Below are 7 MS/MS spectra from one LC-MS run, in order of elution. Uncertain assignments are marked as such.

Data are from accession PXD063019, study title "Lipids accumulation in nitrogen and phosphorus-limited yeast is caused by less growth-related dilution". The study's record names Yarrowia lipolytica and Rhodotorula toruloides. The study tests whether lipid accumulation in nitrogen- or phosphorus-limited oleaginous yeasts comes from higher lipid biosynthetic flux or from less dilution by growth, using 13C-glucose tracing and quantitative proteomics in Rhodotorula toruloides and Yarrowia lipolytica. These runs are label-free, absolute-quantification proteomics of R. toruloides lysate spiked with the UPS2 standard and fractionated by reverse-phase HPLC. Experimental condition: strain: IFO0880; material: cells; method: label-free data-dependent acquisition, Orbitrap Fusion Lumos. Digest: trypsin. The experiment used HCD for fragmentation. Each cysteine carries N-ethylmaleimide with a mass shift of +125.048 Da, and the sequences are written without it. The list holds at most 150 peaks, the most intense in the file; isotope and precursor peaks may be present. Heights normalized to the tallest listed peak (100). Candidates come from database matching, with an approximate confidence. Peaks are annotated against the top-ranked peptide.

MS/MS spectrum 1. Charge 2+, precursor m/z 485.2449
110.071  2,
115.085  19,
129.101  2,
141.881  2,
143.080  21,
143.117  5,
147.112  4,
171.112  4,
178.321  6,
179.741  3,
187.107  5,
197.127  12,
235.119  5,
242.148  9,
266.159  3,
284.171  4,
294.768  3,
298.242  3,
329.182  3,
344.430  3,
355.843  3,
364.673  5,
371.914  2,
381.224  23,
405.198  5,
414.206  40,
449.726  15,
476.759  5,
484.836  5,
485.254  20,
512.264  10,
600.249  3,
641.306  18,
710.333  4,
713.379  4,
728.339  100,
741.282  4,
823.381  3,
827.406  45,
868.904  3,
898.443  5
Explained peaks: y1 147.11, y2 284.17, y3 381.22, y4 512.26, y5 641.31, y6 728.34, y6++ 364.67, y7 827.41, y7++ 414.21, y8 898.44, y8++ 449.73, b2 143.08, b3 242.15, b4 329.18, b8 823.38, y1-H2O 129.10, y2-H2O 266.16, y6-H2O 710.33, y7-H2O++ 405.20, a2 115.09, int. AV-CO 143.12, int. AV 171.11, int. VS 187.11, int. PH 235.12, immonium H 110.07
Proposed peptides: {"AAVSEMPHK": "99%"}
Order taken from the database: none

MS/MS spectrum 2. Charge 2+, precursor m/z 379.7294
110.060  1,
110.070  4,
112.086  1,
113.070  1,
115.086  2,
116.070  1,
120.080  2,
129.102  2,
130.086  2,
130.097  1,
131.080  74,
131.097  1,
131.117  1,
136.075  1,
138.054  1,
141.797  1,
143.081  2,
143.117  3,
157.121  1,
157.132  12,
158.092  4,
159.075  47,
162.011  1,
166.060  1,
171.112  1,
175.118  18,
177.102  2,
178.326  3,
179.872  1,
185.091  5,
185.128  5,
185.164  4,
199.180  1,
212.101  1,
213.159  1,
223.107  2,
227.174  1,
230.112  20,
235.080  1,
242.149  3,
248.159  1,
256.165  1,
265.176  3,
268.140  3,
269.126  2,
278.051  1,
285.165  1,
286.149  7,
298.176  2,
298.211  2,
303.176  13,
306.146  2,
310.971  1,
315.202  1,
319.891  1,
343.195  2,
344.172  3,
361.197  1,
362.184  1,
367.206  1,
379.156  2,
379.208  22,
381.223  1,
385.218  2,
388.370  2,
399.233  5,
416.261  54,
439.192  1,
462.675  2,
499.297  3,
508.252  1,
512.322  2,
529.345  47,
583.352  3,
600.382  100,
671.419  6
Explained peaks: y1 175.12, y4 416.26, y5 529.35, y5++ 265.18, y6 600.38, y7 671.42, b2 159.08, b3 230.11, b4 343.20, y1-NH3 158.09, y4-NH3 399.23, y5-NH3 512.32, y6-NH3 583.35, b3-H2O 212.10, a2 131.08, a4 315.20, int. AA-CO 115.09, int. AA 143.08, int. VA-CO 143.12, int. AL-CO 157.13, int. VA 171.11, int. AL 185.13, int. LV-CO 185.16, int. LV 213.16, int. VAA 242.15, int. AAL 256.17, immonium R-NH3 112.09
Proposed peptides: {"SAALVAAR": "98%"}
Order taken from the database: V5-A7

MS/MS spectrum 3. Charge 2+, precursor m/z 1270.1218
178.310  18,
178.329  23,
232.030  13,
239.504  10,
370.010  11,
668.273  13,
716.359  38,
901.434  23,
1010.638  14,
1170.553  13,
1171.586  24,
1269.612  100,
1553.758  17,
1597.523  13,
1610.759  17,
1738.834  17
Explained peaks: y6 716.36, y8 901.43, y16 1553.76, y17 1610.76, y19 1738.83
Proposed peptides: {"LNGSSASIAGAGPAGGEAAVGQPQQESK": "60%"}

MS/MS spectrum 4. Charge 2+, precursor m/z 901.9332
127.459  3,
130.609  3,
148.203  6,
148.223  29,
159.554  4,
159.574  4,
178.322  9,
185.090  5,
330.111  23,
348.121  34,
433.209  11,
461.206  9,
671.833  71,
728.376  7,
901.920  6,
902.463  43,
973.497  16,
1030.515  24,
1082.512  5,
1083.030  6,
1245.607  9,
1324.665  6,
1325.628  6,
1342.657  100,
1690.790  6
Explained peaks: y11 973.50, y12 1030.52, y14 1245.61, y15 1342.66, y15++ 671.83, y16++ 728.38, b3 348.12, b4 461.21, y15-NH3 1325.63, b3-H2O 330.11, a4 433.21, int. PS 185.09
Proposed peptides: {"MSEIPSQGPGTAAGLSGDK": "90%"}
Order taken from the database: M1-E3, S6-Q7, P9-K19

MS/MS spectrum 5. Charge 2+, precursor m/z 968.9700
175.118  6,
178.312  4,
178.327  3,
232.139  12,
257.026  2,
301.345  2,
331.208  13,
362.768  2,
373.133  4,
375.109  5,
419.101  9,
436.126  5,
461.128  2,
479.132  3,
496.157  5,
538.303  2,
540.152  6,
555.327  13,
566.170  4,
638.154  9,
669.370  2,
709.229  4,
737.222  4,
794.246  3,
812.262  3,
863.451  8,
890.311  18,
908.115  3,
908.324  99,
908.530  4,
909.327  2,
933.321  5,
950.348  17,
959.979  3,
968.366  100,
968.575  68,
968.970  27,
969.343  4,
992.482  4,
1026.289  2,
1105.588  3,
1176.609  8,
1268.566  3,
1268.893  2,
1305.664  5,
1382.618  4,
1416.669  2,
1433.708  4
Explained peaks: y1 175.12, y5 555.33, y6 669.37, y8 863.45, y9 992.48, y10 1105.59, y11 1176.61, y12 1305.66, y13 1433.71, b12 1268.57, b13 1382.62, y5-NH3 538.30, y13-NH3 1416.67, b4-H2O 373.13, precursor-H2O++ 959.98, precursor++ 968.97
Proposed peptides: {"SSSEIQEALEGHNPPSVR": "99%"}
Order taken from the database: S1-I5, G11-H12, P14-V17

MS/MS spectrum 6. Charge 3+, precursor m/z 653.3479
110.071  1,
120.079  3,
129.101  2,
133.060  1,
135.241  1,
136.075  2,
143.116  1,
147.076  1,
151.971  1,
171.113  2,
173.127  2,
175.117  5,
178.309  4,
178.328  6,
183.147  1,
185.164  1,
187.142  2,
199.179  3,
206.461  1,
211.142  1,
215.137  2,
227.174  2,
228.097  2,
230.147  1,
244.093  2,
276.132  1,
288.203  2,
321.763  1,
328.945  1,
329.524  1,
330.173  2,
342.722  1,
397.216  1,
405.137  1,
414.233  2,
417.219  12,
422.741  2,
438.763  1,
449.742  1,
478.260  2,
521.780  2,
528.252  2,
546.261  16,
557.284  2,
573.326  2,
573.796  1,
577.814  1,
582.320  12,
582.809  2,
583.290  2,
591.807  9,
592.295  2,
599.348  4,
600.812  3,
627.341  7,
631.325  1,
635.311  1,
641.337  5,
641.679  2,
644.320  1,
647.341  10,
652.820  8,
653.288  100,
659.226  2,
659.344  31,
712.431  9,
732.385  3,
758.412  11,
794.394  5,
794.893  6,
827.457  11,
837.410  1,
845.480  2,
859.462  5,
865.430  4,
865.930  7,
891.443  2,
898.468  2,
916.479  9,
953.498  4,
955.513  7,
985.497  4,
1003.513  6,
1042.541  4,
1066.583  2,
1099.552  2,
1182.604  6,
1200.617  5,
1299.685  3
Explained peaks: y1 175.12, y4 417.22, y5 546.26, y6 659.34, y6++ 330.17, y7 758.41, y8 859.46, y9 916.48, y10 1003.51, y15++ 794.39, b2 215.14, b5 599.35, b6 712.43, b7 827.46, b7++ 414.23, b8 955.51, b8++ 478.26, b9 1042.54, b9++ 521.78, b11 1200.62, b11++ 600.81, b12 1299.69, y5-H2O 528.25, y6-H2O 641.34, y9-H2O 898.47, y9-H2O++ 449.74, y10-H2O 985.50, y11-H2O++ 557.28, b5-NH3 582.32, b11-H2O 1182.60, b11-H2O++ 591.81, b11-NH3++ 592.30, a2 187.14, precursor-H2O+++ 647.34, int. IL-CO 199.18, int. IL 227.17, int. DQ 244.09, y15++ isotope 794.89
Proposed peptides: {"TLRDILDQSGTVLEGGQR": "99%"}
Taxon: Rhodotorula toruloides
Order taken from the database: T1-L2, D4-I5, G15-Q17

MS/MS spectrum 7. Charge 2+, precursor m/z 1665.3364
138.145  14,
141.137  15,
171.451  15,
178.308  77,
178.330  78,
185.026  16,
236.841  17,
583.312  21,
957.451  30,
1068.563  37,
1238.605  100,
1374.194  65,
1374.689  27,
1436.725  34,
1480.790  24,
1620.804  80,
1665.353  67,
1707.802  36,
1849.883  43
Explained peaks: y9 957.45, y12 1238.61, y14 1436.73, y16 1620.80, y17 1707.80, y19 1849.88, y28++ 1374.19, b6 583.31, b11 1068.56, b15 1480.79, y28++ isotope 1374.69
Proposed peptides: {"AVESPVPLSTSPMAIAASPSPTPPSPTSPSSPER": "60%"}